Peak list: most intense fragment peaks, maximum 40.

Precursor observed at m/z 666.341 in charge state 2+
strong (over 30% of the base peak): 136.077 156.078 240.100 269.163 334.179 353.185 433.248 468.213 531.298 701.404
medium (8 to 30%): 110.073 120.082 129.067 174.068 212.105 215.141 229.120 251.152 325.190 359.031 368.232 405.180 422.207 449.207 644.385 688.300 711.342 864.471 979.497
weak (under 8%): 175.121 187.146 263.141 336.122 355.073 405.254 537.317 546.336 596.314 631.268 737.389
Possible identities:
1. (-17.03)-QQLDYGIYVIH (almost certain, 99%)
Share of listed intensity explained: 80%
Source protein: Beta-1,4-galactosyltransferase 4 (B4GALT4, O60513)
Protein positions: 151-161
Observed mass: 1330.667 Da
Peak annotations: 110.073 = imm(H), 136.077 = imm(Y), 156.078 = y1, 212.105 = a2, 229.120 = LD internal, 240.100 = b2, 251.152 = y2-H2O, 263.141 = YV internal, 269.163 = y2, 325.190 = a3, 334.179 = YGI internal, 336.122 = DYG internal, 353.185 = b3, 368.232 = y3, 433.248 = GIYV internal, 449.207 = LDYG internal, 468.213 = b4, 531.298 = y4, 644.385 = y5, 688.300 = b6, 701.404 = y6, 864.471 = y7, 979.497 = y8

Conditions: Organism: Homo sapiens. Ion dissociation was performed by HCD.